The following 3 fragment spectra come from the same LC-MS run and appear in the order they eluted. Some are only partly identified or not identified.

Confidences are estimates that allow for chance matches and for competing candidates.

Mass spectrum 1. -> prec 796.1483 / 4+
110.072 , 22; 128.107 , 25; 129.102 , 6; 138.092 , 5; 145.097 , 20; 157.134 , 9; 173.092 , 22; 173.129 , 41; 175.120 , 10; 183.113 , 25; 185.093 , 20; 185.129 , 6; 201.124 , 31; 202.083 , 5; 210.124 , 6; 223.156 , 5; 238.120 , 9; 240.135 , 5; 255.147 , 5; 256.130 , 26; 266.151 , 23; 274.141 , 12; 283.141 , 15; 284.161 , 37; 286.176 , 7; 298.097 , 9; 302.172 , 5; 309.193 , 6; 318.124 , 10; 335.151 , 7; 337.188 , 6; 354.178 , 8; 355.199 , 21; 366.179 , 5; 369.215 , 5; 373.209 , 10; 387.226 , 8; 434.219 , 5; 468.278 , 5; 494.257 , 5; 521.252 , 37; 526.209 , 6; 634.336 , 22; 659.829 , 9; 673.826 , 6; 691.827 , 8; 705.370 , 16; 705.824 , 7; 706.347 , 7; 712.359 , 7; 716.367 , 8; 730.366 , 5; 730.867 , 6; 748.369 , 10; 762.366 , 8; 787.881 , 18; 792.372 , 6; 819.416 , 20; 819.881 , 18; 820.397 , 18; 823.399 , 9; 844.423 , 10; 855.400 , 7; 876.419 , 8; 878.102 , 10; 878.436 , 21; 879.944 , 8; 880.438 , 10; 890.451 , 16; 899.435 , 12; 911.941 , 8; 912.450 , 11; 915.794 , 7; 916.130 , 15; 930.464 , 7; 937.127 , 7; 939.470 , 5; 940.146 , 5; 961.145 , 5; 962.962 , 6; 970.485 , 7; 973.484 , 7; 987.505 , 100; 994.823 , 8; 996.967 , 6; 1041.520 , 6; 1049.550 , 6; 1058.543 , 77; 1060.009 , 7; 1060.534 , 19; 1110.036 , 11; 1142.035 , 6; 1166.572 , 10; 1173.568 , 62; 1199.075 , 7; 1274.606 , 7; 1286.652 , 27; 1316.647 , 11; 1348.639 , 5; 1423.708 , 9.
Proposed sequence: VTTALGGSVLTGRTM(+15.99)HC(+57.02)HLDAPANAISVC(+57.02)R
Posterior probability: 0.98
Close rivals: none found
Modified residues: oxidation on M15, carbamidomethylation on C17 and carbamidomethylation on C29
Assignments:
110.072  immonium H
145.097  internal-TA-CO
157.134  internal-AL-CO
173.092  internal-TA
173.129  a2
175.120  y1
183.113  b2-H2O
185.129  internal-AL
201.124  b2
202.083  internal-GGS
240.135  internal-APA
256.130  internal-TTA-H2O
274.141  internal-TTA
283.141  internal-PAN
284.161  b3-H2O
286.176  internal-TAL
298.097  internal-HC(+57.02)
302.172  b3
318.124  y2-NH3
335.151  y2
354.178  internal-APAN
355.199  b4-H2O
366.179  internal-HLD
373.209  b4
387.226  internal-TTAL
434.219  y3
468.278  b5-H2O
494.257  y9²⁺
521.252  y4
526.209  internal-C(+57.02)HLD
634.336  y5
705.370  y6
712.359  y13²⁺
792.372  y14²⁺
819.416  y7
879.944  b17²⁺
880.438  y24³⁺
890.451  y8
899.435  y25³⁺
937.127  y26³⁺
939.470  b18-H2O²⁺
970.485  y9-NH3
987.505  y9
1041.520  y10-NH3
1058.543  y10
1110.036  y20-CH4SO²⁺
1142.035  y20²⁺
1173.568  y11
1286.652  y12
1316.647  y25-CH4SO²⁺
1348.639  y25²⁺
1423.708  y13

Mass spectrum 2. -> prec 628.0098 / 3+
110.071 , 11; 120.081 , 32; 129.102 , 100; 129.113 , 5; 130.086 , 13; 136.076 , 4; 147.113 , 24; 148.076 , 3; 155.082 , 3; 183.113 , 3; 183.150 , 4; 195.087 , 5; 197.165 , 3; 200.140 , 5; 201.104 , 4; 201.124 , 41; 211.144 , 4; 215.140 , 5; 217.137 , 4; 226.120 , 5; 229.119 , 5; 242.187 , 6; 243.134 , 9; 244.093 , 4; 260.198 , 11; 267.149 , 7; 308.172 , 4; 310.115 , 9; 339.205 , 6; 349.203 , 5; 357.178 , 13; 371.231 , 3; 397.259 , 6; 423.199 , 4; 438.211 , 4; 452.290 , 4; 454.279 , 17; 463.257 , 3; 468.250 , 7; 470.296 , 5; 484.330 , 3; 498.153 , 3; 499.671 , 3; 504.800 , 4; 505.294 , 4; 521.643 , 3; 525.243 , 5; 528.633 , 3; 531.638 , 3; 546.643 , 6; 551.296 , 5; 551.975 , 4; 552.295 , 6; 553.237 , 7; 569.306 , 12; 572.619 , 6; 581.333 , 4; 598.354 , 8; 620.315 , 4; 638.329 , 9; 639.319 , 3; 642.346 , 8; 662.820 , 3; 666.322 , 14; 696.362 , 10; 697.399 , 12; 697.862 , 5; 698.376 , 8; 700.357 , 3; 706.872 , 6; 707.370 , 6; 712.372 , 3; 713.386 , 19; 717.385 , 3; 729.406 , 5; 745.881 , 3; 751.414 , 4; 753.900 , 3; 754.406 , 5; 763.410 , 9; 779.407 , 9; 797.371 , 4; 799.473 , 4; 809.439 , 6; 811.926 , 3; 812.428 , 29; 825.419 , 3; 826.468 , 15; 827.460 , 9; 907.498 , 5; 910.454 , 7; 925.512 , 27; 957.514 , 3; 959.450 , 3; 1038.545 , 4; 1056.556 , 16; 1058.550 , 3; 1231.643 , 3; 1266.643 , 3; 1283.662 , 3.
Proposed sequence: DIKLENLMLDKDGHIK
Posterior probability: 0.50
Close rivals: DLKLENLMLDKDGHIK - 0.50
These differ only by I and L, which have the same mass.
Assignments (best match):
110.071  immonium H
129.102  y1-H2O
130.086  y1-NH3
147.113  y1
195.087  internal-GH
201.124  a2
215.140  internal-LE-CO
229.119  b2
242.187  y2-H2O
243.134  internal-LE
244.093  internal-EN
260.198  y2
308.172  internal-GHI
310.115  internal-DGH
339.205  b3-H2O
349.203  y6²⁺
357.178  internal-LEN
371.231  internal-KLE
397.259  y3
423.199  internal-DGHI
438.211  internal-KDGH
452.290  b4-H2O
454.279  y4
463.257  y8²⁺
470.296  b4
551.296  y5-H2O
551.975  y14³⁺
569.306  y5
581.333  b5-H2O
642.346  y11²⁺
696.362  b6-NH3
697.399  y6
697.862  y12-H2O²⁺
706.872  y12²⁺
707.370  y12²⁺ iso1
713.386  b6
754.406  y13-H2O²⁺
763.410  y13²⁺
809.439  b7-NH3
811.926  b14²⁺
812.428  y7
826.468  b7
827.460  y14²⁺
907.498  y8-H2O
925.512  y8
957.514  b8
1038.545  y9-H2O
1056.556  y9
1266.643  y11-NH3
1283.662  y11

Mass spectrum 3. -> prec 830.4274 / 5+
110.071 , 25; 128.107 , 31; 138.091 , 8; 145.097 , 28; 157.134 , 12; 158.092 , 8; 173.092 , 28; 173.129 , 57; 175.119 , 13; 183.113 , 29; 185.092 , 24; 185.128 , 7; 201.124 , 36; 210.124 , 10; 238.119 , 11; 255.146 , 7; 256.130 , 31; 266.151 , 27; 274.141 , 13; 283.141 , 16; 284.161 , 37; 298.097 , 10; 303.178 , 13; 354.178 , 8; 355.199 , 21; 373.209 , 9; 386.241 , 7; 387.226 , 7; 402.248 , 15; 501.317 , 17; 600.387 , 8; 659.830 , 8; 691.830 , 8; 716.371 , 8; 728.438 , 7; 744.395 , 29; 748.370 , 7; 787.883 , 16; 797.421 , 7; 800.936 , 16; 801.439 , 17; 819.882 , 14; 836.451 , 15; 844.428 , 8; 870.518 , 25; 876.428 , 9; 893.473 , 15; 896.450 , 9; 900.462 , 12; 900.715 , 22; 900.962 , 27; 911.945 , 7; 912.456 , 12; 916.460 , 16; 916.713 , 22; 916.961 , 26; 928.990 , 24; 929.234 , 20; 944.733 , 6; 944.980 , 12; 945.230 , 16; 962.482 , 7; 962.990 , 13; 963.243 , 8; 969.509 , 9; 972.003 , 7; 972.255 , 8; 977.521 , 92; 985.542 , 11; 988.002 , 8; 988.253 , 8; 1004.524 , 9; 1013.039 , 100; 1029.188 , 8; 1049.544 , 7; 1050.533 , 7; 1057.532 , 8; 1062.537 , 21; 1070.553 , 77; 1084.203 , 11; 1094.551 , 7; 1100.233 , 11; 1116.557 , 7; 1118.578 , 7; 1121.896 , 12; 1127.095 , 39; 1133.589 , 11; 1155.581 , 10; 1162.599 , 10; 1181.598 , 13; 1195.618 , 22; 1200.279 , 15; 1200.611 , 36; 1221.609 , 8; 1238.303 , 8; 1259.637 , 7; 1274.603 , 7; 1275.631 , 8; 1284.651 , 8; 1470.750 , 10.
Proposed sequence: VTTALGGSVLTGRTM(+15.99)HC(+57.02)HLDAPANAISVC(+57.02)RDAAQVVVAGR
Posterior probability: 0.98
Close rivals: none found
Modified residues: oxidation on M15, carbamidomethylation on C17 and carbamidomethylation on C29
Assignments:
110.071  immonium H
145.097  internal-TA-CO
157.134  internal-AL-CO
158.092  y1-NH3
173.092  internal-TA
173.129  a2
175.119  y1
183.113  b2-H2O
185.128  internal-AL
201.124  b2
256.130  internal-TTA-H2O
274.141  internal-TTA
283.141  internal-PAN
284.161  b3-H2O
298.097  internal-HC(+57.02)
303.178  y3
354.178  internal-APAN
355.199  b4-H2O
373.209  b4
387.226  internal-TTAL
402.248  y4
501.317  y5
600.387  y6
728.438  y7
744.395  y14²⁺
797.421  y23³⁺
800.936  y15²⁺
801.439  y15²⁺ iso1
836.451  y16²⁺
870.518  y9
893.473  y17²⁺
896.450  y25³⁺
928.990  y18²⁺
977.521  y19²⁺
985.542  y10
1004.524  y20-NH3²⁺
1013.039  y20²⁺
1062.537  b20²⁺
1070.553  y21²⁺
1118.578  y22-NH3²⁺
1127.095  y22²⁺
1195.618  y23²⁺
1221.609  y35³⁺
1275.631  y24²⁺
1284.651  y12-NH3
1470.750  y14-NH3

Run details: The sample was prepared from Homo sapiens. The study asks whether arginine methylation directly regulates AKT kinase activity and identifies PRMT5-mediated symmetric dimethylation of AKT1 at R391. For mass spectrometry, HA-AKT1 was expressed in HEK293T cells, immunoprecipitated, gel-purified and digested to map the methylation site. Experimental condition: strain: HEK293T; material: cells; genotype: HA-AKT1 overexpression; time: 48 h post transfection; extract: HA immunoprecipitation, AKT1 gel band. Protease: trypsin. These are HCD spectra acquired on Orbitrap Fusion Lumos.